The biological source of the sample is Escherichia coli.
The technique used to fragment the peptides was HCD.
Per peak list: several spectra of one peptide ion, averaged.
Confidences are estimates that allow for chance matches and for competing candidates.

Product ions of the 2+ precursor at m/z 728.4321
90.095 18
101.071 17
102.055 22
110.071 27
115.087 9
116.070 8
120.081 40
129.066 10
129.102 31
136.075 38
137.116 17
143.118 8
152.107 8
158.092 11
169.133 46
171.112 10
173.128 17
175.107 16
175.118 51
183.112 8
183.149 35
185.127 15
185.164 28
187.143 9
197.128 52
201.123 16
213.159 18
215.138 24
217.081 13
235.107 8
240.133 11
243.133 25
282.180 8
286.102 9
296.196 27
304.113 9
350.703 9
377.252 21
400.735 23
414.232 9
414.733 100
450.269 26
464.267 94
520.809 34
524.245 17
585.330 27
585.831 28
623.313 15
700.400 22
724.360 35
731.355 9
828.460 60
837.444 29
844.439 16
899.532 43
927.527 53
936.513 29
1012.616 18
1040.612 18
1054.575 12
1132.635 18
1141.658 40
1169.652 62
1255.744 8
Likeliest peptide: LPIPVVITVYADR (0.99)
Modifications: none
Matched intensity: 17%
Backbone bonds with an ion: 7 of 12
From protein: Large ribosomal subunit protein uL11 (rplK, P0A7J7)
Order not fixed by the main ion series: L1-I3, P4-V5, Y10-D12
Fragment annotation:
136.075,imm(Y)
158.092,y1-17
175.118,y1
183.149,a2
524.245,y4
623.313,y5
724.360,y6
837.444,y7
936.513,y8
1132.635,y10